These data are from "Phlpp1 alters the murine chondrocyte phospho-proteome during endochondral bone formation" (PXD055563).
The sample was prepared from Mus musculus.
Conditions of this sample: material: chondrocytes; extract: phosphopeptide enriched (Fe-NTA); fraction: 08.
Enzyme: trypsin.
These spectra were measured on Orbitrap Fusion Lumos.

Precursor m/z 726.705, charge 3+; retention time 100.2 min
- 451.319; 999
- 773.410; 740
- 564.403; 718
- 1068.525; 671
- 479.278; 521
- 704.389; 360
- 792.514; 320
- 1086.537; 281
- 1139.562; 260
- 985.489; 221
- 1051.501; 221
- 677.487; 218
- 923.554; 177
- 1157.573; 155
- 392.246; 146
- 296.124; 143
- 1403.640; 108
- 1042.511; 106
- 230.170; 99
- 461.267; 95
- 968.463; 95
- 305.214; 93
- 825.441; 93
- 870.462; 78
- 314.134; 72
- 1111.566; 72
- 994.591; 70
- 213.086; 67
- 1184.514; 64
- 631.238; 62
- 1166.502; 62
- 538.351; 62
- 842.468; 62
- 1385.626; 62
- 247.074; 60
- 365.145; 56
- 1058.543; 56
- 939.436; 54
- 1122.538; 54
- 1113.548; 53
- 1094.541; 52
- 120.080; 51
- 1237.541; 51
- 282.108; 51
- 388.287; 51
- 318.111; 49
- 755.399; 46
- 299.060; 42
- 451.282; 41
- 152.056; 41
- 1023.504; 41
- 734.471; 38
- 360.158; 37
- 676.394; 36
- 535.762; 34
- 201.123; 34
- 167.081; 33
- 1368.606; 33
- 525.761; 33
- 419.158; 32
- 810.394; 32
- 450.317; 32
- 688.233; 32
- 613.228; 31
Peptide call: (tmtpro)-SSPQS(ph)PDTAMDLLK(tmtpro)
P(correct): 99%
Competing matches: none found
Formula: C78[13C]14H155N18[15N]4O33PS | Calculated monoisotopic mass: 2177.0936 Da | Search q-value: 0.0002 | Protein: High mobility group protein 2-like 1 (Hmgxb4, Q80Y32) | Position in protein: 101-114 | Protein's organism: Mus musculus | Order not fixed by the main ion series: P3-Q4, S5-T8
Peak identities: 451.32 y1+ | 564.40 y2+ | 677.49 y3+ | 792.51 y4+ | 923.55 y5+ | 994.59 y6+ | 392.25 b1+ | 479.28 b2+ | 704.39 b4+ | 1184.51 b8+ | 461.27 b2-H2O+ | 773.41 b5-H3PO4+ | 870.46 b6-H3PO4+ | 985.49 b7-H3PO4+ | 1086.54 b8-H3PO4+ | 1166.50 b8-H2O+ | 1157.57 b9-H3PO4+ | 1237.54 b9-H2O+ | 1403.64 b11-H3PO4+ | 451.28 a2+ | 676.39 a4+ | 213.09 int(PD) | 247.07 int(MD) | 296.12 int(PDT-H2O) | 314.13 int(PDT) | 318.11 int(AMD) | 360.16 int(MDL) | 419.16 int(DTAM) | 631.24 int(PDTAMD) | 305.21 tag ion